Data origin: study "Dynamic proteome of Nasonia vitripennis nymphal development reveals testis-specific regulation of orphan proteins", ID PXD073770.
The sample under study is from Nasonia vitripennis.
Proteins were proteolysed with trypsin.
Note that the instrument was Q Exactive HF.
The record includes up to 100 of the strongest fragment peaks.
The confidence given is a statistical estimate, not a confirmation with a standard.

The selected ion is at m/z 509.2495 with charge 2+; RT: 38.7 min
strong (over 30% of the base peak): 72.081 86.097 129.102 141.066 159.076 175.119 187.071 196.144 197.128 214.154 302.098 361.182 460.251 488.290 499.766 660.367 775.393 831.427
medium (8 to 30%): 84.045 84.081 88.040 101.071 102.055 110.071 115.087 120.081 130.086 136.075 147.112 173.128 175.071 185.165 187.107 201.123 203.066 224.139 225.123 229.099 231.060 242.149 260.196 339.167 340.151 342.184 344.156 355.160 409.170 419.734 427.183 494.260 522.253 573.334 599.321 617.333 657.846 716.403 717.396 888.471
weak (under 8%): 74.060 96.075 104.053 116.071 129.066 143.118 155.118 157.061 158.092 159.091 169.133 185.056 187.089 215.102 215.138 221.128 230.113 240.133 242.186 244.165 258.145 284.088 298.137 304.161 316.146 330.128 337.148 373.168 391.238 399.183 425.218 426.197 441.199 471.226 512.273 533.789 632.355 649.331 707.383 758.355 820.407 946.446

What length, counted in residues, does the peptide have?
Number of residues: 9.

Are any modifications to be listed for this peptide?
None.

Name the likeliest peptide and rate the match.
ADDVEPMLK
How sure: very high, 99%
Alternative assignments: none found

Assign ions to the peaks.
72.081 is imm(V) | 84.045 is imm(E-H2O) | 84.081 is imm(K-NH3) | 86.097 is imm(L/I) | 88.040 is imm(D) | 102.055 is imm(E) | 104.053 is imm(M) | 129.102 is y1-H2O | 130.086 is y1-NH3 | 147.112 is y1 | 159.076 is a2 | 187.071 is b2 | 242.186 is y2-H2O | 260.196 is y2 | 284.088 is b3-H2O | 302.098 is b3 | 330.128 is int DDV | 342.184 is int PML | 391.238 is y3 | 441.199 is int DVEP | 471.226 is int EPML | 488.290 is y4 | 599.321 is y5-H2O | 617.333 is y5 | 716.403 is y6 | 831.427 is y7 | 946.446 is y8
Further peaks fit a co-eluting peptide: QLDSIVGER (2+, m/z 508.77): 175.119 is y1 | 242.149 is b2 | 304.161 is y2 | 361.182 is y3 | 460.251 is y4 | 573.334 is y5 | 660.367 is y6 | 775.393 is y7